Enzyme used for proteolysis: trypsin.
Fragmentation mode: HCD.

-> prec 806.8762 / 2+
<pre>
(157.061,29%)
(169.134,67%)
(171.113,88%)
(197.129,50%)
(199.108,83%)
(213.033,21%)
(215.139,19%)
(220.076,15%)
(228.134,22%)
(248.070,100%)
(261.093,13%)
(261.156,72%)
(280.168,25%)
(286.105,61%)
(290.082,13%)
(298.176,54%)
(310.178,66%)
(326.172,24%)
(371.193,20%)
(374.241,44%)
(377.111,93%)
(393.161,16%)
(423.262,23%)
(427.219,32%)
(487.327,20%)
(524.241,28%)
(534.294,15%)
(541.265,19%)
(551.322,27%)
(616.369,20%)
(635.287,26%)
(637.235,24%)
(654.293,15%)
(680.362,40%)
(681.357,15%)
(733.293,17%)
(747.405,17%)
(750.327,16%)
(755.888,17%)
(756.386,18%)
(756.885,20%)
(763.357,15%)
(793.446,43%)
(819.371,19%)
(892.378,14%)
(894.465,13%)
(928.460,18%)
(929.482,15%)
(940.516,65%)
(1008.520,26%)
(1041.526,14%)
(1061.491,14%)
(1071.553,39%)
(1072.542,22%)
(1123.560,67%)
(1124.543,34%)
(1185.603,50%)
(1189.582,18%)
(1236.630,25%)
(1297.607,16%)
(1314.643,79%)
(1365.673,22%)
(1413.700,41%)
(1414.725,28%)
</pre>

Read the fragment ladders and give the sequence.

Precursor at m/z 806.8762 and 2+, hence neutral mass 1611.738 Da.

Stepping through the y ions from the C-terminus, beginning from water plus a proton (19.018):
y2 261.156: +242.138 = a gap that may be E + L/I, or K + N (this step gives no order)
y3 374.241: +113.085 = L/I
y4 487.327: +113.086 = L/I
y5 616.369: +129.042 = E
y6 747.405: +131.036 = M
y7 894.465: +147.060 = F
y8 1008.520: +114.055 = N
y9 1123.560: +115.040 = D
y10 1236.630: +113.070 = L/I
y11 1365.673: +129.043 = E
From the final y ion to the full peptide (MH+): 247.07 = a gap that may be C(+57.02) + S (this step gives no order)

b ions: N-terminus first, starting mass one proton (1.007):
b2 248.070: +247.063 = a gap that may be C(+57.02) + S (this step gives no order)
b3 377.111: +129.041 = E

Together the steps give (247.063 Da)ELDNFMELL(242.138 Da), with each open stretch written as its mass. Each L may be isoleucine.

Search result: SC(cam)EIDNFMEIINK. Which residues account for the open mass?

The gap of 247.063 is SC(cam), calculated 247.063.
The gap of 242.138 is NK, calculated 242.138.
The peptide's calculated mass is 1611.727 Da.

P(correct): 0.99
Explained peaks: y2 = 261.156, y3 = 374.241, y4 = 487.327, y5 = 616.369, y6 = 747.405, y7 = 894.465, y8 = 1008.520, y9 = 1123.560, y10 = 1236.630, y11 = 1365.673, y12^2+ = 763.357, b2 = 248.070, b3 = 377.111, a2 = 220.076, int NFM = 393.161
Probably mixed in: TPVENMFLEQIYK/2 at m/z 806.41, with b2 = 199.108, b3 = 298.176, y2 = 310.178, y3 = 423.262, b4 = 427.219, b5 = 541.265, y4 = 551.322, y5 = 680.362, y6 = 793.446, b7 = 819.371, y7 = 940.516, y8 = 1071.553, y9 = 1185.603, y10 = 1314.643